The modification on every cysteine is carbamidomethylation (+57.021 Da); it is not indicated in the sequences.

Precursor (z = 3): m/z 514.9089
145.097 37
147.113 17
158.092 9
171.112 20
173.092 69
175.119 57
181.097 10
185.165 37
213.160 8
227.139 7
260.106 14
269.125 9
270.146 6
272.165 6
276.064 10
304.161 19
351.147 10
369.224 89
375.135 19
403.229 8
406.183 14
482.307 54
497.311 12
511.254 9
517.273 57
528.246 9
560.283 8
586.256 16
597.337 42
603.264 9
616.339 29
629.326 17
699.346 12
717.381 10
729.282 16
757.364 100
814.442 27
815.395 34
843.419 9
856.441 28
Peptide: (+26)-NQHYCPTVNVER
Confidence: highly likely, 85%
Also possible: n/a
PTMs: an acetaldehyde adduct on the N-terminus
Precursor error: +0.2 ppm
Explained intensity: 26%
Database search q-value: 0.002
From protein: Large ribosomal subunit protein uL15 (rpl-27a, Q9BKU5)
Protein positions: 66-77
Order taken from the database: N1-Q2, Y4-C5
Annotation: y1-NH3 (158.09) | y1 (175.12) | b2 (269.13) | y2 (304.16) | y3 (403.23) | b3 (406.18) | y4 (517.27) | y5 (616.34) | y6 (717.38) | b5 (729.28) | y7 (814.44)

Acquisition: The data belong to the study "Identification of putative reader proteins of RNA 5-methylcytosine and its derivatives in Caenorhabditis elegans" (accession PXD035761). Species: Caenorhabditis elegans. Experimental condition: material: whole worm lysate, RNA bait pulldown; time: gravid adult; medium: NGM plates with E. coli HB101. The enzyme used for digestion was trypsin. The instrument in this experiment was Q Exactive. These are deconvoluted peaks, so an ion of higher charge, the precursor included, can appear at its 1+ m/z.